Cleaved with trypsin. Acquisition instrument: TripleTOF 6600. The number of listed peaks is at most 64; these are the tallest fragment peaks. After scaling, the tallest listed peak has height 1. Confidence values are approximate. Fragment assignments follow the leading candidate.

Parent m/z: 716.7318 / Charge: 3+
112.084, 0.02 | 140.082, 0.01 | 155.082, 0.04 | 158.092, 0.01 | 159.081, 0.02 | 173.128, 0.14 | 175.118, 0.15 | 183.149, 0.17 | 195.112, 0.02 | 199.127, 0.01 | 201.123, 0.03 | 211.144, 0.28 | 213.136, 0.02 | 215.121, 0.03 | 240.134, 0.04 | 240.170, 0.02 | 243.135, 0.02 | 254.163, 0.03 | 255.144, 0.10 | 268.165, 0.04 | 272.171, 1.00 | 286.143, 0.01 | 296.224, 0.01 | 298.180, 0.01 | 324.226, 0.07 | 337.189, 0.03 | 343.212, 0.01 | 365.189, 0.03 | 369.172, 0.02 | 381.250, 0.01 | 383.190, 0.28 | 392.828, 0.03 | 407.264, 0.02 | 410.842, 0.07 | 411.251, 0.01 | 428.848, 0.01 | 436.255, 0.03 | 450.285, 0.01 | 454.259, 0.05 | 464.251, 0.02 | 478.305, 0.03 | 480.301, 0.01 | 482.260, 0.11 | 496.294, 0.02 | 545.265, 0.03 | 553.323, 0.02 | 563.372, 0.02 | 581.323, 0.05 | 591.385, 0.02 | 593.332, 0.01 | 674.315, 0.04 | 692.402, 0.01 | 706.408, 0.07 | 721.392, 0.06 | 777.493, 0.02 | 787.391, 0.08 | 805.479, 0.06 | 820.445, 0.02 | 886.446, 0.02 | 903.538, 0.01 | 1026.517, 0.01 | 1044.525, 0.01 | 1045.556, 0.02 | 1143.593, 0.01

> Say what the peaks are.
ion	m/z
y2	272.171
internal-PL	211.144
internal-PGID	383.190
internal-PL-28	183.149
y1	175.118
a2	173.128
internal-PGIDV	482.260
y2-17	255.144
y7	787.391
internal-PLI	324.226
internal-PGIDVV	581.323
internal-IPG	268.165
y6	674.315
internal-PG	155.082
y5	545.265
b2	201.123
internal-PLIPGI	591.385
y8	886.446
internal-IE	243.135
y10-18	1026.517
y10	1044.525
internal-LIPG	381.250
y11	1143.593
b3	298.180
y1-17	158.092

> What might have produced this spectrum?
* TVPLIPGIDVVGTVIESADPR [confident, 99%]